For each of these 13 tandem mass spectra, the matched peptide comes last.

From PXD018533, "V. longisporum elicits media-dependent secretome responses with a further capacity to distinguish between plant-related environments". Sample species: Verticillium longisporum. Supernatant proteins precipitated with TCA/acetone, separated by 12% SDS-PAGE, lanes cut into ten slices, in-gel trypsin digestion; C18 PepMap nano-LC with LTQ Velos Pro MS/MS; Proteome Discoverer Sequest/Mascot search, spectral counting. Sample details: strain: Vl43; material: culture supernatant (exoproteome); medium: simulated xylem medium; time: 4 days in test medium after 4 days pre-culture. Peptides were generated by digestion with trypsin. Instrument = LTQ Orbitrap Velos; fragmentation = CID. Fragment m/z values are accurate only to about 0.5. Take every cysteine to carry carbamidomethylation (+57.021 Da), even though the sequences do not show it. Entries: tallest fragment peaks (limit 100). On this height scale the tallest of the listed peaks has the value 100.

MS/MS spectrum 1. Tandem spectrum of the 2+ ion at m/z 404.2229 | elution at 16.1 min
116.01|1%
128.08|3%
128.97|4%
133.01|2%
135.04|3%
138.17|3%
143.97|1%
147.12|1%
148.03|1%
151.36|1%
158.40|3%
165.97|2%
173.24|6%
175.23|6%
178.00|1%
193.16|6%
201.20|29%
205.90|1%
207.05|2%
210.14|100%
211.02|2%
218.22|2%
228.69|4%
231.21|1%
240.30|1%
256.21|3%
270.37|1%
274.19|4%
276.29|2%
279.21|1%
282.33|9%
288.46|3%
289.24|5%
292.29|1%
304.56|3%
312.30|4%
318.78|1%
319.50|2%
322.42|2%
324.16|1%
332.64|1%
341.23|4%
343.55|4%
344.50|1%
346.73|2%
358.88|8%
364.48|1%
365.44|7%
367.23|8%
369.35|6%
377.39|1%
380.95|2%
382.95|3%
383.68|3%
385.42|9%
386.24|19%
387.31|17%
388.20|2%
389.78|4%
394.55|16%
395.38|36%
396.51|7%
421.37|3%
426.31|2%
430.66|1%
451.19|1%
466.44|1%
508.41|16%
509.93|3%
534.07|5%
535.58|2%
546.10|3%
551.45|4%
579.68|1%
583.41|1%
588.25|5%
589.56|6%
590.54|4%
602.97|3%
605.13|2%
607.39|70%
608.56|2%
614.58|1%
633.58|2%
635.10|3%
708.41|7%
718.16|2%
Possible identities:
1. VTVSM[Oxidation]VR (secure)
Modifications: oxidation on M5
Matched peaks:
173.24 → a2
175.23 → y1
201.20 → b2
256.21 → y2-H2O
274.19 → y2
282.33 → b3-H2O
369.35 → b4-H2O
387.31 → b4
388.20 → b4 13C
395.38 → p-H2O(2+)
421.37 → y3
508.41 → y4
607.39 → y5
608.56 → y5 13C
708.41 → y6

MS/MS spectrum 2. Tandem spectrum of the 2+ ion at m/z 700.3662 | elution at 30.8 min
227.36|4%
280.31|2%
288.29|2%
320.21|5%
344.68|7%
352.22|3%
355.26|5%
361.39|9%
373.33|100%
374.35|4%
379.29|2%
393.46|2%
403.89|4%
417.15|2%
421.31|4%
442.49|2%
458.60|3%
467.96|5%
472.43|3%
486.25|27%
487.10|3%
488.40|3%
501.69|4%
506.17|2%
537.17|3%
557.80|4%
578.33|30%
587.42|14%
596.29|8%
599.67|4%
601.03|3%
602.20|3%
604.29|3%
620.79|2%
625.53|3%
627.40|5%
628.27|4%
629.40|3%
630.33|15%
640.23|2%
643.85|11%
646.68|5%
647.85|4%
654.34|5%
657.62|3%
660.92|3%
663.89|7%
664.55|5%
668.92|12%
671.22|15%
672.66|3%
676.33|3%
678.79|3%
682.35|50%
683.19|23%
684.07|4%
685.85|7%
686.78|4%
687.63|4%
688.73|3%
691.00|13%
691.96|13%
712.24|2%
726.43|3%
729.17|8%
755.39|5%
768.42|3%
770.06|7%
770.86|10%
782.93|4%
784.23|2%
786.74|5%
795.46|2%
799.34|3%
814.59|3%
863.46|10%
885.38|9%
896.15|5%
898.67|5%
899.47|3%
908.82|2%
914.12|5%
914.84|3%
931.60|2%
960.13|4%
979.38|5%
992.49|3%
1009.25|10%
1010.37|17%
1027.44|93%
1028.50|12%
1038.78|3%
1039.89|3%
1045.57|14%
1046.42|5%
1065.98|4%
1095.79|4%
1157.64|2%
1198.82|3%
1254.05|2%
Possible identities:
1. LLQCDVGQIPEK (secure)
Modifications: only the fixed ones
Matched peaks:
373.33 → y3
374.35 → y3 13C
486.25 → y4
578.33 → y10-H2O(2+)
587.42 → y10(2+)
596.29 → y5-H2O
630.33 → b5
643.85 → y11(2+)
654.34 → y6-NH3
671.22 → y6
712.24 → b6-NH3
729.17 → b6
768.42 → b7-H2O
885.38 → y8
1010.37 → b9-NH3
1027.44 → b9
1028.50 → b9 13C
1045.57 → y9
1046.42 → y9 13C

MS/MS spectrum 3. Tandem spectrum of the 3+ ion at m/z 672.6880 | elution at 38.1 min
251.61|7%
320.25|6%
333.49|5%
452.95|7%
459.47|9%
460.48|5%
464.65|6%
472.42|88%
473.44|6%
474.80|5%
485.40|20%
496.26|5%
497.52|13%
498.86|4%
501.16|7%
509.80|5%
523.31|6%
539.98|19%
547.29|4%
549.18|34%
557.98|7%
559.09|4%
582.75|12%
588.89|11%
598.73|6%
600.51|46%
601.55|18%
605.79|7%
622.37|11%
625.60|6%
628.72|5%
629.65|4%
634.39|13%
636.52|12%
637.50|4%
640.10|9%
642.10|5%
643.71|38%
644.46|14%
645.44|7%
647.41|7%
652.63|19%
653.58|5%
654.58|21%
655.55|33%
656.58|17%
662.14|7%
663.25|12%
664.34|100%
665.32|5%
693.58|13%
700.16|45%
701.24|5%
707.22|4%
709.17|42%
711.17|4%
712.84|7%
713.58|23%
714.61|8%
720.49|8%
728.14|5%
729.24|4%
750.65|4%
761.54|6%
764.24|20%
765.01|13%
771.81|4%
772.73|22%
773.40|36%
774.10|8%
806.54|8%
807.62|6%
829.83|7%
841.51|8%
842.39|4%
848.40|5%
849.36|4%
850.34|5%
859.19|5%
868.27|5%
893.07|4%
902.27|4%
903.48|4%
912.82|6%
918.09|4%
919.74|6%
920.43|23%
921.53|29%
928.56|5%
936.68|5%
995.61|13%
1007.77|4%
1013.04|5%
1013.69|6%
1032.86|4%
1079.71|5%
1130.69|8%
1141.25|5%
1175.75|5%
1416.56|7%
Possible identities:
1. DKGTNGFSLPASQIQPTVR (secure)
Modifications: none
Matched peaks:
472.42 → y4
473.44 → y4 13C
539.98 → y10-H2O(2+)
549.18 → y10(2+)
600.51 → y5
601.55 → y5 13C
640.10 → y12-H2O(2+)
643.71 → b13-H2O(2+)
652.63 → b13(2+)
700.16 → b14-H2O(2+)
709.17 → b14(2+)
713.58 → y6
714.61 → y6 13C
720.49 → b7
764.24 → b15-H2O(2+)
841.51 → y7
842.39 → y7 13C
920.43 → b9
921.53 → b18(2+)
928.56 → y8
1175.75 → b12

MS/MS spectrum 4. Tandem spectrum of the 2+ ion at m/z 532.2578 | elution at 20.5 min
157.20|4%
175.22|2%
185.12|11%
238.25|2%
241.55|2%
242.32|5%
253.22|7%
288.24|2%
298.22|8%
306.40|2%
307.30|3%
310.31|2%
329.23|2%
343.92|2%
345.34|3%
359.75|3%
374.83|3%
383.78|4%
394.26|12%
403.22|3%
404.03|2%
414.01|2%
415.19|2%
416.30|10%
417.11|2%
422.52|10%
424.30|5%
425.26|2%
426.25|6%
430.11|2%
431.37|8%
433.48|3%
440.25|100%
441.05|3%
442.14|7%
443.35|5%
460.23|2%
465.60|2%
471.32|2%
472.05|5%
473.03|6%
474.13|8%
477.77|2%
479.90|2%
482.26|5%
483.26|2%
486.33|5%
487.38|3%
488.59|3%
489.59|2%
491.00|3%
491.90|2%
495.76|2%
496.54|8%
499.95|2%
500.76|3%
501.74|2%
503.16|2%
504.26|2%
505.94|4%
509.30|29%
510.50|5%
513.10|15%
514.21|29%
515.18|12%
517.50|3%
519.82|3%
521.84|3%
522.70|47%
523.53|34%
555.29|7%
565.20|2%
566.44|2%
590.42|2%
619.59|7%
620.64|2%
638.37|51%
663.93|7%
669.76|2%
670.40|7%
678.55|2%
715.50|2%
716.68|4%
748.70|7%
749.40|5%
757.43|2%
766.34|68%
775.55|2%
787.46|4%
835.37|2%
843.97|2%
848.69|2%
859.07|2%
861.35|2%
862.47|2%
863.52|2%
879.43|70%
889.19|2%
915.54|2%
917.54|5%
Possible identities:
1. ALLQEDSCK (secure)
Modifications: only the fixed ones
Matched peaks:
157.20 → a2
185.12 → b2
298.22 → b3
307.30 → y2
394.26 → y3
426.25 → b4
431.37 → y7-H2O(2+)
440.25 → y7(2+)
509.30 → y4
510.50 → y4 13C
555.29 → b5
638.37 → y5
670.40 → b6
757.43 → b7
766.34 → y6
879.43 → y7
917.54 → b8

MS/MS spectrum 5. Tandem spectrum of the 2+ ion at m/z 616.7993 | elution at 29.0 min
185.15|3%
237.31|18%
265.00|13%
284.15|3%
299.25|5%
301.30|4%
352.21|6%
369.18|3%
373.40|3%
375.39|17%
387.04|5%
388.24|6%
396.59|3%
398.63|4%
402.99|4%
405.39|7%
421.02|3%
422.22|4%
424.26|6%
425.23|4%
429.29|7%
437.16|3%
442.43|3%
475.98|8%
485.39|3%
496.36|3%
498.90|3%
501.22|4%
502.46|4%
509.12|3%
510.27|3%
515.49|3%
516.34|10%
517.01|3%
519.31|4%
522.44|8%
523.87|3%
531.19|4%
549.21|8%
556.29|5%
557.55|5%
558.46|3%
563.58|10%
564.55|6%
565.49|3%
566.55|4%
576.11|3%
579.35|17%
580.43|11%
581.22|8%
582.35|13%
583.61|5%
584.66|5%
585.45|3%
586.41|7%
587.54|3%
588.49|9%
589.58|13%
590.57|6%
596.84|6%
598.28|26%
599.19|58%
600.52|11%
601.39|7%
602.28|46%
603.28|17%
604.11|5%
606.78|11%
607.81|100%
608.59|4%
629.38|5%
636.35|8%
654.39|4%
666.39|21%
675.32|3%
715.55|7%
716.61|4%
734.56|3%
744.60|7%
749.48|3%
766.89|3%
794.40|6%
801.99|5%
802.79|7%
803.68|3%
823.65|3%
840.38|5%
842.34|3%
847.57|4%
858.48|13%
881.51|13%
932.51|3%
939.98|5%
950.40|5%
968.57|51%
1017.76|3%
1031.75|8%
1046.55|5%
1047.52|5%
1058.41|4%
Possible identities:
1. TYSSQSGFSLR (secure)
Modifications: none
Matched peaks:
237.31 → a2
352.21 → b3
375.39 → y3
475.98 → y9-H2O(2+)
522.44 → y4
579.35 → y5
607.81 → p-H2O(2+)
636.35 → b6-H2O
654.39 → b6
666.39 → y6
794.40 → y7
840.38 → b8-H2O
858.48 → b8
881.51 → y8
968.57 → y9

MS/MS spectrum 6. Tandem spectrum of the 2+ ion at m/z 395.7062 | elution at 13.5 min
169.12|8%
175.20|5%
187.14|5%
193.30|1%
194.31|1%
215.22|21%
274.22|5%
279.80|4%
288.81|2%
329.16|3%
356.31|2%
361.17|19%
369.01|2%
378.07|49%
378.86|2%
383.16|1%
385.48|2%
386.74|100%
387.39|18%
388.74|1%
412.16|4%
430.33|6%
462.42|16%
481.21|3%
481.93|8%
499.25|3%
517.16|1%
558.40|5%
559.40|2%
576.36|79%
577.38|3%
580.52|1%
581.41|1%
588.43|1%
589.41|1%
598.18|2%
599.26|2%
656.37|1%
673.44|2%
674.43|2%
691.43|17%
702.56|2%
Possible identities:
1. VDNTSVR (secure)
Modifications: none
Matched peaks:
175.20 → y1
187.14 → a2
215.22 → b2
274.22 → y2
288.81 → y5(2+)
329.16 → b3
361.17 → y3
386.74 → p-H2O(2+)
412.16 → b4-H2O
430.33 → b4
462.42 → y4
499.25 → b5-H2O
558.40 → y5-H2O
576.36 → y5
577.38 → y5 13C
599.26 → b6-NH3
673.44 → y6-H2O
691.43 → y6

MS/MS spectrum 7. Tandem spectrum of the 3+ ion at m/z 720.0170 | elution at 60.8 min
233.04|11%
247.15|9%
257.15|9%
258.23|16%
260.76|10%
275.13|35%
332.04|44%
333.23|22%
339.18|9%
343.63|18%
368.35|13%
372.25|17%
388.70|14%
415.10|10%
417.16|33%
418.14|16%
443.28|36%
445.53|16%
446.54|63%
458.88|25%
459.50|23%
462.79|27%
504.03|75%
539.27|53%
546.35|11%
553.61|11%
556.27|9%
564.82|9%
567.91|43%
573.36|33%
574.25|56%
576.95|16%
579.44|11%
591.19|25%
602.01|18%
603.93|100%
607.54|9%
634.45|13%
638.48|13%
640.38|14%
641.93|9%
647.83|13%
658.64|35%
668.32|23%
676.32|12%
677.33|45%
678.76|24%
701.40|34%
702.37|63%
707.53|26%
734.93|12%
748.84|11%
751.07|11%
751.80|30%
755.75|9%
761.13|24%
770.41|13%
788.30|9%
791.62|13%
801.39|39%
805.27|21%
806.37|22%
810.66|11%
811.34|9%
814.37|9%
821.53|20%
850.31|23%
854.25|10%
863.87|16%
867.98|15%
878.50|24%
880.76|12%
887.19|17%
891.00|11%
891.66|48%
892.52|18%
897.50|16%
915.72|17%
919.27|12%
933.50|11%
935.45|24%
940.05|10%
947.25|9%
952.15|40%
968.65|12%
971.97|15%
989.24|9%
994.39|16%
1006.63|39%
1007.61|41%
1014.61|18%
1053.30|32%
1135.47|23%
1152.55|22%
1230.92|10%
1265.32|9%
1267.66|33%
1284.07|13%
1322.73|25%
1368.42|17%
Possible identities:
1. LDDLNSFFTVDPGVVYNDK (probable)
Modifications: none
Matched peaks:
446.54 → y8(2+)
504.03 → y9(2+)
539.27 → y4
553.61 → y10(2+)
567.91 → b10-H2O(2+)
576.95 → b10(2+)
603.93 → y11(2+)
634.45 → b11(2+)
638.48 → y5
640.38 → b6-H2O
677.33 → y12(2+)
702.37 → b13-H2O(2+)
751.07 → y13(2+)
761.13 → b14(2+)
801.39 → b15-H2O(2+)
810.66 → b15(2+)
891.66 → y8
892.52 → y8 13C
935.45 → b8-NH3
1006.63 → y9 or b18(2+)
1152.55 → b10
1267.66 → b11

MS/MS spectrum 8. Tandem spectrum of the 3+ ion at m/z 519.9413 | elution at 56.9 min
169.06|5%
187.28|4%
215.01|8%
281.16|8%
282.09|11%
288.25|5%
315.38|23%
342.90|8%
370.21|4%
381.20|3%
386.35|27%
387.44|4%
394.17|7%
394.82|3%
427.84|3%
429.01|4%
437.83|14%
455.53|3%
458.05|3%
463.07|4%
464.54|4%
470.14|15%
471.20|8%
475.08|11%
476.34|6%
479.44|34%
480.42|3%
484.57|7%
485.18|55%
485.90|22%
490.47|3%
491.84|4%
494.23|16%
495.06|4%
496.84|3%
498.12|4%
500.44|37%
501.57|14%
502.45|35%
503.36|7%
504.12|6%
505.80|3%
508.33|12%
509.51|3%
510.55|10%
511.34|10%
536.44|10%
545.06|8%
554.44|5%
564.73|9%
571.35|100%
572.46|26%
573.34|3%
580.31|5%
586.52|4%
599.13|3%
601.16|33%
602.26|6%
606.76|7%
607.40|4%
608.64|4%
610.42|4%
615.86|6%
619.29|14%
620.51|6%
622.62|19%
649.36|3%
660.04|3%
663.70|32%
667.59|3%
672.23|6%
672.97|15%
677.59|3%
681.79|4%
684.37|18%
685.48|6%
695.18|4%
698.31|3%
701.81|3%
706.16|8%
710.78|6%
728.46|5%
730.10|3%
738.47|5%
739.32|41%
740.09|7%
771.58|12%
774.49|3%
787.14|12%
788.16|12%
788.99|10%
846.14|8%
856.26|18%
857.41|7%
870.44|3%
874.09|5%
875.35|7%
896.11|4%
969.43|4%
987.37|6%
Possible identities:
1. VDLAAMWSLANAPAK (secure)
Modifications: none
Matched peaks:
215.01 → b2
315.38 → y3
386.35 → y4 or y8(2+)
437.83 → b8(2+)
470.14 → b5
479.44 → y9(2+)
485.18 → b9-H2O(2+)
494.23 → b9(2+)
500.44 → y5
501.57 → y5 13C
571.35 → y6
572.46 → y6 13C
601.16 → b6
602.26 → b6 13C
622.62 → b12(2+)
684.37 → y7
685.48 → y7 13C
771.58 → y8
987.37 → b9

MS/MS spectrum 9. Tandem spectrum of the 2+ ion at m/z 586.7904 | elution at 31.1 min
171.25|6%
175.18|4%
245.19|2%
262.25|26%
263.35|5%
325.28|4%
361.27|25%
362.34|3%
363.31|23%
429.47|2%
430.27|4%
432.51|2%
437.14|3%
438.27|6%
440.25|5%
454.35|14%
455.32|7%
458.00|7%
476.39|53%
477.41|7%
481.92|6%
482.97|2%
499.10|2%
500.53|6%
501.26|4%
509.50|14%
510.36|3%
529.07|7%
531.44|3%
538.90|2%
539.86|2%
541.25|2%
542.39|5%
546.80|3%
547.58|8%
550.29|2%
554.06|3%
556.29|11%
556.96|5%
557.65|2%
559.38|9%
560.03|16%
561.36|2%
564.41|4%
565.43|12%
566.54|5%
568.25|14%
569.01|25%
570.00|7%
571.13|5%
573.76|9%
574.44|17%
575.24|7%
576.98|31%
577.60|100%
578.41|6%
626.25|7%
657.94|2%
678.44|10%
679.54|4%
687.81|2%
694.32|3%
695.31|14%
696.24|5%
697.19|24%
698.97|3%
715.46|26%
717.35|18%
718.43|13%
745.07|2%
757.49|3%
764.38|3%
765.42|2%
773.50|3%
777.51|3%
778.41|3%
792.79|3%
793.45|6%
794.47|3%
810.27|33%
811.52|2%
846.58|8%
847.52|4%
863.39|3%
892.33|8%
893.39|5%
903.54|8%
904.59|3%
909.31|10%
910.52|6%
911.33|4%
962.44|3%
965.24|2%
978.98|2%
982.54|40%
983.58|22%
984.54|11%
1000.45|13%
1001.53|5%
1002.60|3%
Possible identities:
1. [Gln->pyro-Glu]-QVSCPAALTSR (secure)
Modifications: cyclisation to pyroglutamate on the N-terminus
Matched peaks:
175.18 → y1
245.19 → y2-NH3
262.25 → y2
363.31 → y3
430.27 → a4
440.25 → b4-H2O
476.39 → y4
477.41 → y4 13C
577.60 → p-H2O(2+)
626.25 → b6
715.46 → y7
793.45 → b8-NH3
794.47 → b8-NH3 13C
810.27 → b8
962.44 → y9

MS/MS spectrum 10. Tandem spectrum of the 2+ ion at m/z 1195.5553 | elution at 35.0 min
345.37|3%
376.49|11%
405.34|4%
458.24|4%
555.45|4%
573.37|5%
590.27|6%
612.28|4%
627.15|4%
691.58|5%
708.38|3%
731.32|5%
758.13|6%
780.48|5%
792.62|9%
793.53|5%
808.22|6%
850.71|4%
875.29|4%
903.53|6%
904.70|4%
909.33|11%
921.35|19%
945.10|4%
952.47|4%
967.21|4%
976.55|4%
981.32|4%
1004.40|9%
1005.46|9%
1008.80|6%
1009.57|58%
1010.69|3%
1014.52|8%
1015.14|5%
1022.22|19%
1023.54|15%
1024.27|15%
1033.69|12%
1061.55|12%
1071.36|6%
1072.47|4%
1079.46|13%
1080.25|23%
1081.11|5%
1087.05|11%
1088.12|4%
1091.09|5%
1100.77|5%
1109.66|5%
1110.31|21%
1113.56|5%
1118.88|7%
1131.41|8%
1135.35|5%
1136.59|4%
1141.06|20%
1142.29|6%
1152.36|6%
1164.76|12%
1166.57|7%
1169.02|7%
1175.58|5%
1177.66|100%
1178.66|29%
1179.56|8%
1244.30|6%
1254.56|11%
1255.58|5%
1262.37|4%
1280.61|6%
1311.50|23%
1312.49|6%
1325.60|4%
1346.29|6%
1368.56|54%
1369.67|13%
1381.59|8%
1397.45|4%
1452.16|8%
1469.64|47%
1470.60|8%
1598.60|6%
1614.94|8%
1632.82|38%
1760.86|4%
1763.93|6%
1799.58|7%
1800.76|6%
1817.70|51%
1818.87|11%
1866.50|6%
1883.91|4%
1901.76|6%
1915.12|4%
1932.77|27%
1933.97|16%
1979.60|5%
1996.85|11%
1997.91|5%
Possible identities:
1. CALIDGQYTGGGSTGCTTTLAGTK (secure)
Modifications: only the fixed ones
Matched peaks:
458.24 → b4
590.27 → y6
612.28 → b6-H2O
758.13 → b7
909.33 → y19(2+)
921.35 → b8
952.47 → y9
1004.40 → b9-H2O
1005.46 → b9-NH3
1009.57 → y10
1010.69 → y10 13C
1014.52 → y21-H2O(2+)
1022.22 → b9
1023.54 → y21(2+)
1061.55 → b10-H2O
1079.46 → b10
1080.25 → y22(2+)
1110.31 → y11
1175.58 → b12-H2O
1254.56 → y13
1255.58 → y13 13C
1280.61 → b13
1311.50 → y14
1312.49 → y14 13C
1368.56 → y15
1369.67 → y15 13C
1381.59 → b14
1469.64 → y16
1470.60 → y16 13C
1598.60 → b16
1632.82 → y17
1760.86 → y18
1817.70 → y19
1818.87 → y19 13C
1901.76 → b19
1932.77 → y20
1933.97 → y20 13C
1996.85 → b20-H2O

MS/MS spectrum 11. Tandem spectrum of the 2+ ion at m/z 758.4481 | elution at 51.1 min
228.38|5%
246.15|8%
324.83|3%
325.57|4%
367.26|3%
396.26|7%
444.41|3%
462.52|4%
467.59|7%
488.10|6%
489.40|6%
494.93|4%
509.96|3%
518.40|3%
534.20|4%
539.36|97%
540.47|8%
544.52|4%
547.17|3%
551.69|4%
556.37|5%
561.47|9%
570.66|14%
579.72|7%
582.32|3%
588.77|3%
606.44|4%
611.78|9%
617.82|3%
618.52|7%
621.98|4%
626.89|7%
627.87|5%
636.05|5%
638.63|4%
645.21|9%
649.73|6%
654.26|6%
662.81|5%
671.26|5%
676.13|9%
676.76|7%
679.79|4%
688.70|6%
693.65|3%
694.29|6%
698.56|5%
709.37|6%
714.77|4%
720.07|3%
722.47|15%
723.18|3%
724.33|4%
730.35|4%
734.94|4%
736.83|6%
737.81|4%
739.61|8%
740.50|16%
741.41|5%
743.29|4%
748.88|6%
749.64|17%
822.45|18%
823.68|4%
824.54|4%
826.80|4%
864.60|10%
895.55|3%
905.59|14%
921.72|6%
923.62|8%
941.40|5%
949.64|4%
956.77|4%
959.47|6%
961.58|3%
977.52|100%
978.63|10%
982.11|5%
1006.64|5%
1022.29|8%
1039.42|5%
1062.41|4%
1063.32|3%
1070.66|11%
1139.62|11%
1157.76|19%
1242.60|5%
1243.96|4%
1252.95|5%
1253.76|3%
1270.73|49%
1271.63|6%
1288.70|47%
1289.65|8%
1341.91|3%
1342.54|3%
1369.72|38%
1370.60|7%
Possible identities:
1. ARPVDGLLTFSIVK (secure)
Modifications: none
Matched peaks:
246.15 → y2
396.26 → a4
539.36 → b5
540.47 → b5 13C
645.21 → y12(2+)
694.29 → y6
709.37 → b7
749.64 → p-H2O(2+)
822.45 → b8
905.59 → b9-H2O
923.62 → b9
977.52 → y9
978.63 → y9 13C
1070.66 → b10
1139.62 → b11-H2O
1157.76 → b11
1270.73 → b12
1288.70 → y12
1289.65 → y12 13C
1369.72 → b13
1370.60 → b13 13C

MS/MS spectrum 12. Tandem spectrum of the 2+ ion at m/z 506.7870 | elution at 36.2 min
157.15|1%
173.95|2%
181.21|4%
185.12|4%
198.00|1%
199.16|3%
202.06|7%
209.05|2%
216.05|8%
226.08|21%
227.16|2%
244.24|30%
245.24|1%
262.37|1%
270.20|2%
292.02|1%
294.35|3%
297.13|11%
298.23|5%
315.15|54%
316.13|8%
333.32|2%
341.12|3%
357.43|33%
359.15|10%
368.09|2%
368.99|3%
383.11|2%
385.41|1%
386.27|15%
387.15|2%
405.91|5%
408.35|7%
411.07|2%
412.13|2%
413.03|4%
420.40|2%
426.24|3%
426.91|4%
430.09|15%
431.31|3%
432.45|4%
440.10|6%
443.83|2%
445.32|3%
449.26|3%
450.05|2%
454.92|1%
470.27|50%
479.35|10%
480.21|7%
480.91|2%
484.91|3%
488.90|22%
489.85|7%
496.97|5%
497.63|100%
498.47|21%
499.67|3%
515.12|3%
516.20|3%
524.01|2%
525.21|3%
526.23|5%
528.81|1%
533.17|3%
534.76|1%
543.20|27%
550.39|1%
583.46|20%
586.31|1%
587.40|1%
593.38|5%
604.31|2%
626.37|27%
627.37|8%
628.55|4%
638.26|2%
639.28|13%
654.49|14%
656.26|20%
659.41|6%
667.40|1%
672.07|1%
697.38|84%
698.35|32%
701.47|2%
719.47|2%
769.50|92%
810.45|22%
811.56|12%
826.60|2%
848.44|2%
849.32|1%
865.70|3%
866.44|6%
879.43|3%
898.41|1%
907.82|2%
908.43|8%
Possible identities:
1. NEDAILPLK (secure)
Modifications: none
Matched peaks:
216.05 → a2
226.08 → b2-H2O
244.24 → b2
341.12 → b3-H2O
357.43 → y3
359.15 → b3
430.09 → b4
470.27 → y4
497.63 → p-H2O(2+)
525.21 → b5-H2O
526.23 → b5-NH3
543.20 → b5
583.46 → y5
639.28 → b6-NH3
654.49 → y6
656.26 → b6
769.50 → y7
848.44 → b8-H2O
849.32 → b8-H2O 13C
866.44 → b8

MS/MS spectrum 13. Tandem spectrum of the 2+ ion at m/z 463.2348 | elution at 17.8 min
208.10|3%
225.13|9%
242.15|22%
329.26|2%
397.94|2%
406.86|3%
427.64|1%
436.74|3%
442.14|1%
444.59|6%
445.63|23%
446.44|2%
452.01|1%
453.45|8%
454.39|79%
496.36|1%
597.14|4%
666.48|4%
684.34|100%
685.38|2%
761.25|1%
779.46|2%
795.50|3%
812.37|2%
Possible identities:
1. LQSTSFDK (secure)
Modifications: none
Matched peaks:
225.13 → b2-NH3
242.15 → b2
329.26 → b3
397.94 → y7-H2O(2+)
406.86 → y7(2+)
454.39 → p-H2O(2+)
597.14 → y5
666.48 → y6-H2O
684.34 → y6
685.38 → y6 13C
779.46 → b7
795.50 → y7-NH3